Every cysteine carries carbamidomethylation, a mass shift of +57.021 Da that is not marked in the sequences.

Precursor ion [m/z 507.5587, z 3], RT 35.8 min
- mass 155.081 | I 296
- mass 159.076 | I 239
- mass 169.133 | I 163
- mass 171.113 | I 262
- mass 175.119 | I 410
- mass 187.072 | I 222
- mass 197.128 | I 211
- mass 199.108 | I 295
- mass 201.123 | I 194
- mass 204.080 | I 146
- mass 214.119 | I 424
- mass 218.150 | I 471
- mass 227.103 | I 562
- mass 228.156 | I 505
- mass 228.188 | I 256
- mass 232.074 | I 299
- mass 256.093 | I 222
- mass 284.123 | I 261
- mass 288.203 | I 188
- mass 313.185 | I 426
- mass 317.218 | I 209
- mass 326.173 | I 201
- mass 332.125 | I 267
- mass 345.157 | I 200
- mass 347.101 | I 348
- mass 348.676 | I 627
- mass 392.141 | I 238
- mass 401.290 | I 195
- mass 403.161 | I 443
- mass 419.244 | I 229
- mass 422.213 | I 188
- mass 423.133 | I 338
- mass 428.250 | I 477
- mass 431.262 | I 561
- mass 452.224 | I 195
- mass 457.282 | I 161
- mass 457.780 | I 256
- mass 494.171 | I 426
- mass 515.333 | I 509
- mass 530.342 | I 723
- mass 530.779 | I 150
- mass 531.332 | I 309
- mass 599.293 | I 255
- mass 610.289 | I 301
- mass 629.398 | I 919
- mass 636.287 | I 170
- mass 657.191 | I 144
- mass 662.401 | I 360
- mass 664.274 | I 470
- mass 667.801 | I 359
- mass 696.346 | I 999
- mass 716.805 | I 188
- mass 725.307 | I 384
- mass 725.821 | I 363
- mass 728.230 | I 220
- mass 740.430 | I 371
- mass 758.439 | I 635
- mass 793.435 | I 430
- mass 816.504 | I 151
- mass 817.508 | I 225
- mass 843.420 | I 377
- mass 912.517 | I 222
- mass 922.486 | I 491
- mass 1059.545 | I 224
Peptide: ADDCHEMFNLLR 0.99
PTMs: only the fixed ones
Elemental formula: C63H97N19O21S2
Calculated mass: 1519.6548 Da
Matched intensity: 22%
Cleavages seen: 11 of 11
Organism: Equus caballus
Residues the ladder does not order: none
Fragment matches:
m/z 515.33: y4
m/z 922.49: y7
m/z 793.44: y6
m/z 175.12: y1
m/z 725.31: y11^2
m/z 662.40: y5
m/z 667.80: y10^2
m/z 610.29: y9^2
m/z 159.08: a2
m/z 1059.55: y8
m/z 187.07: b2
m/z 728.23: b6
m/z 401.29: y3
m/z 288.20: y2
m/z 716.81: y11-NH3^2

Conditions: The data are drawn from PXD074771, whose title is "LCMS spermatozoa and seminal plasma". Sample from Equus caballus. Sample details: material: spermatozoa (semen pellet). The digestion used trypsin. Peptides were fragmented with HCD and the spectra were recorded on Q Exactive HF.